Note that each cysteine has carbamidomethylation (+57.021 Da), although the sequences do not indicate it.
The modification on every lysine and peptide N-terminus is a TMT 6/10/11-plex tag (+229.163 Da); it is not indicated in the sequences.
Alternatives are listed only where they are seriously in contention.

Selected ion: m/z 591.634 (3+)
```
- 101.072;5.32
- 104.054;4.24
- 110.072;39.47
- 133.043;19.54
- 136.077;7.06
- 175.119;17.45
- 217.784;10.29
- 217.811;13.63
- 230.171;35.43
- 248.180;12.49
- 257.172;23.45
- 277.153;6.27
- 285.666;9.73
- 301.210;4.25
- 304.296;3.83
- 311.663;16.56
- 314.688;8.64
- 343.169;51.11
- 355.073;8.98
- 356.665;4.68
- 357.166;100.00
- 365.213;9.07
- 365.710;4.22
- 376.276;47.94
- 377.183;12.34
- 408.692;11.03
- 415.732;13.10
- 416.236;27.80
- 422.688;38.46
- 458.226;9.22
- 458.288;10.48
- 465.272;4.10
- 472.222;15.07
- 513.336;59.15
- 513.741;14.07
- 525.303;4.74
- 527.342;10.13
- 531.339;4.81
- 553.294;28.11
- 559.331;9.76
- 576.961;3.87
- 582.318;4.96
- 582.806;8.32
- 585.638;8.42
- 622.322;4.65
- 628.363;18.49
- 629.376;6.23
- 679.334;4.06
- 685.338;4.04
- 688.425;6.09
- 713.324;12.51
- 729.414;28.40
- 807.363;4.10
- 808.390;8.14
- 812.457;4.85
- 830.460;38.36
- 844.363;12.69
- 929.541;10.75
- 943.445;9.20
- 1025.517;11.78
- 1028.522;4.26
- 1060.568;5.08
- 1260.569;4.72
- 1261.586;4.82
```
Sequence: ADHCMVTTDHK - 99%
Modified residues: only the fixed ones
Elemental formula: C68[13C]8H123N19[15N]2O23S2
Calculated monoisotopic mass: 1771.8751 Da
Backbone bonds with an ion: 10 of 10
Order not shown by the fragments: none
Annotated peaks: {"104.05": "M immonium", "110.07": "H immonium", "133.04": "C(cam) immonium", "230.17": "intact tag", "257.17": "y2^2", "277.15": "b3^2", "301.21": "b1", "314.69": "y3^2", "357.17": "b4^2", "365.21": "y4^2", "376.28": "y1", "415.73": "y5^2", "416.24": "b2", "422.69": "b5^2", "465.27": "y6^2", "472.22": "b6^2", "513.34": "y2", "513.74": "b7-H2O^2", "525.30": "a3", "553.29": "b3", "585.64": "precursor-H2O^3", "628.36": "y3", "679.33": "y9^2", "713.32": "b4", "729.41": "y4", "812.46": "y5-H2O", "830.46": "y5", "844.36": "b5", "929.54": "y6", "943.45": "b6", "1060.57": "y7", "1260.57": "b9"}

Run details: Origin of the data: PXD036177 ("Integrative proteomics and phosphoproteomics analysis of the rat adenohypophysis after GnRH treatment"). The sample under study is from Rattus norvegicus. The sample: material: adenohypophysis; multiplexed conditions: negative control and GnRH (gonadorelin) treated. Peptides were produced with trypsin as the protease. Fragmentation: HCD; instrument: Q Exactive HF.